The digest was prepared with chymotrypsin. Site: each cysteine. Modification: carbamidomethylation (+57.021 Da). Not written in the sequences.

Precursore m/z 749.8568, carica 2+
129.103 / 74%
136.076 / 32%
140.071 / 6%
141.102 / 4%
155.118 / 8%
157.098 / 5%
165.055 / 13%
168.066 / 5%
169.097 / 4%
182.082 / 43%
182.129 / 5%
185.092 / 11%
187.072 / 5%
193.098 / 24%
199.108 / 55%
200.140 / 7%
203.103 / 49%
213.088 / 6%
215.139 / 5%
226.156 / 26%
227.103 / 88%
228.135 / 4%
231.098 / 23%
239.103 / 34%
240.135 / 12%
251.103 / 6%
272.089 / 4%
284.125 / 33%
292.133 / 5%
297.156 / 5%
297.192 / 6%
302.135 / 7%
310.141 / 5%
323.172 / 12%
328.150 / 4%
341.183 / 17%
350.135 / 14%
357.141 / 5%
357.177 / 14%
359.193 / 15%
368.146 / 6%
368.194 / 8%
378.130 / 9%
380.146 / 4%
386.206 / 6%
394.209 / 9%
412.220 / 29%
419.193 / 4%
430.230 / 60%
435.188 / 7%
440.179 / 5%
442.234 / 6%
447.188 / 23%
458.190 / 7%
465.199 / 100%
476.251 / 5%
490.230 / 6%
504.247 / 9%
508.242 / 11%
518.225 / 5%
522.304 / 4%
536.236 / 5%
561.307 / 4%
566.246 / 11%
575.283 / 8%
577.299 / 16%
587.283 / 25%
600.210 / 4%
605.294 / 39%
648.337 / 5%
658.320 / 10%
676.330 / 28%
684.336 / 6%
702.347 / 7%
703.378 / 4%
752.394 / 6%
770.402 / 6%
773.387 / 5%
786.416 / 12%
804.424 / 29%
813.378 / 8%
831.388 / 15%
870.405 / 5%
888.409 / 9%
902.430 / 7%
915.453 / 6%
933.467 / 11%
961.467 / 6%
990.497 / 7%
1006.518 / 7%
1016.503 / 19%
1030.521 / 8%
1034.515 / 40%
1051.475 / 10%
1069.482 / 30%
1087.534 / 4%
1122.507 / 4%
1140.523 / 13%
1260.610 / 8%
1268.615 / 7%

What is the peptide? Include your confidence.
TEKAPKDYTPEGY
Certainty: high

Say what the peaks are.
y4 = 465.199; internal-PE = 227.103; b4 = 430.230; internal-TP = 199.108; a2 = 203.103; y1 = 182.082; b9 = 1034.515; internal-PKDYT = 605.294; y2 = 239.103; internal-PEG = 284.125; Imm-Y = 136.076; y9 = 1069.482; b4-H2O = 412.220; internal-PK = 226.156; y4-H2O = 447.188; b2 = 231.098; b9-H2O = 1016.503; b3-H2O = 341.183; b3 = 359.193; y3-H2O = 350.135; y10 = 1140.523; y5 = 566.246; b8 = 933.467; internal-KDYT = 508.242; y9-H2O = 1051.475; internal-PKDY = 504.247; b11 = 1260.610; internal-KA = 200.140; a9 = 1006.518; y11 = 1268.615; internal-PKDYTP = 702.347; internal-KAP = 297.192; b2-H2O = 213.088; b7-H2O = 752.394; y3 = 368.146; b7 = 770.402; b8-H2O = 915.453; internal-TPE-H2O = 310.141; internal-EG = 187.072; internal-TPE = 328.150; internal-AP = 169.097; internal-AP-CO = 141.102; y10-H2O = 1122.507; internal-DYT = 380.146

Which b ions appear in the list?
b2, b3, b4, b7, b8, b9 and b11.

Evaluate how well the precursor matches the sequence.
The theoretical m/z is 749.8566, which gives an error of +0.2 ppm.